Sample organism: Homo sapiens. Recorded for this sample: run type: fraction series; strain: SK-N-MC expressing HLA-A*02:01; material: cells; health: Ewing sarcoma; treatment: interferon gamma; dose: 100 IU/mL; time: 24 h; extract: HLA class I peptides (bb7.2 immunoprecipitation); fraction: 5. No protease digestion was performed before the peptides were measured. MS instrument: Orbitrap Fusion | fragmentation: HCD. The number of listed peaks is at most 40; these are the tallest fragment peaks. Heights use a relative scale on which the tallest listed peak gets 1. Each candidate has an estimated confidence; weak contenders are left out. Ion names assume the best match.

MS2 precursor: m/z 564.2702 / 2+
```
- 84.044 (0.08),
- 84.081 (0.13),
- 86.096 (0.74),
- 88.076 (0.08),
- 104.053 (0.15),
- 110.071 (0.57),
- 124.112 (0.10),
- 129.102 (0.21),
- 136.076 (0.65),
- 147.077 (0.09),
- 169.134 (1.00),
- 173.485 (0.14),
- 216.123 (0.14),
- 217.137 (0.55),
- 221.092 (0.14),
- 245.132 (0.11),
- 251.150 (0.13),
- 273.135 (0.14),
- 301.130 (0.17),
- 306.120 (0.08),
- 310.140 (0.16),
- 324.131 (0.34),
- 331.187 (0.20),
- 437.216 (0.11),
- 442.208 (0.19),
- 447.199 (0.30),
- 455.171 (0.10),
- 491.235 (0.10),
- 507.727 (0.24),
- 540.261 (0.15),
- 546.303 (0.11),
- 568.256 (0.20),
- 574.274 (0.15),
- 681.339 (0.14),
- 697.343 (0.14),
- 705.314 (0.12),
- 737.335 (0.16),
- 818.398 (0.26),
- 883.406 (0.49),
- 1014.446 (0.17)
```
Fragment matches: y2 +GA 147.077 | y3 +Y 310.140 | y4 +H 447.199 | y6 +HI 697.343 | y8 +GE 883.406 | y8++ 442.208 | y9 +M 1014.446 | y9++ 507.727 | b2 +LM 245.132 | b5 +GEH 568.256 | b6 +I 681.339 | b7 +H 818.398 | b8++ +Y 491.235 | a2 217.137 | a5 540.261 | internal-YG 221.092 | internal-HI 251.150 | internal-HY-CO 273.135 | internal-HY 301.130 | internal-GEH-H2O 306.120 | internal-GEH 324.131 | internal-GEHI 437.216 | internal-MGEH 455.171 | imm. E-H2O 84.044 | imm. L/I 86.096 | imm. M 104.053 | imm. H 110.071 | imm. Y 136.076
First choice: LMGEHIHYGA
Match confidence: 99%
Intensity explained: 72%; Bonds covered: 7 of 9; Protein's organism: Homo sapiens; Order taken from the database: G3-E4, G9-A10